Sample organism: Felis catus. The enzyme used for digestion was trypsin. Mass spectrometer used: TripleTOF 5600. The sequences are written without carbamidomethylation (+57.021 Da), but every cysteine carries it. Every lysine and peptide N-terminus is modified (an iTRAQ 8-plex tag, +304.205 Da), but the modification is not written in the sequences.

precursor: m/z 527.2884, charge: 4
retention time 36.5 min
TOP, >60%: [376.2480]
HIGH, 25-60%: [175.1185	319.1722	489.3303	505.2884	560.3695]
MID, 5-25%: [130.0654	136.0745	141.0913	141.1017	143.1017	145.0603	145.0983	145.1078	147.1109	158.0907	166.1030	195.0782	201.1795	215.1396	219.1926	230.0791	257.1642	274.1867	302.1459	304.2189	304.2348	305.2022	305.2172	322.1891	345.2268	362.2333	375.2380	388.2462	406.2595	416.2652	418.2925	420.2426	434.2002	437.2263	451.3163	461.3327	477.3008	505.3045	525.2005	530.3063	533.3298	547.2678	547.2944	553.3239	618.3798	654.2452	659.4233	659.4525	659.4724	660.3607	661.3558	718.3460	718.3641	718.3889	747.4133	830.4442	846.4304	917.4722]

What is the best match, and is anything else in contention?
AIAVLTSGGDAQGMNAAVR
P(correct): 99%
Other candidates: n/a

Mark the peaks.
175.12 [y1 +R] | 274.19 [y2 +V] | 345.23 [y3 +A] | 416.27 [y4 +A] | 530.31 [y5 +N] | 661.36 [y6 +M] | 718.36 [y7 +G] | 846.43 [y8 +Q] | 917.47 [y9 +A] | 376.25 [b1 +A] | 489.33 [b2 +I] | 560.37 [b3 +A] | 659.45 [b4 +V] | 158.09 [y1-NH3] | 257.16 [y2-NH3] | 461.33 [a2] | 230.08 [internal-GGD]

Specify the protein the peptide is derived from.
ATP-dependent 6-phosphofructokinase (PFKM, A0ABI8AH60), residues 94 to 112.

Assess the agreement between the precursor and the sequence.
The theoretical m/z is 527.2874, which gives an error of +1.9 ppm.

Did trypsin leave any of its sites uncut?
Missed cleavages: none.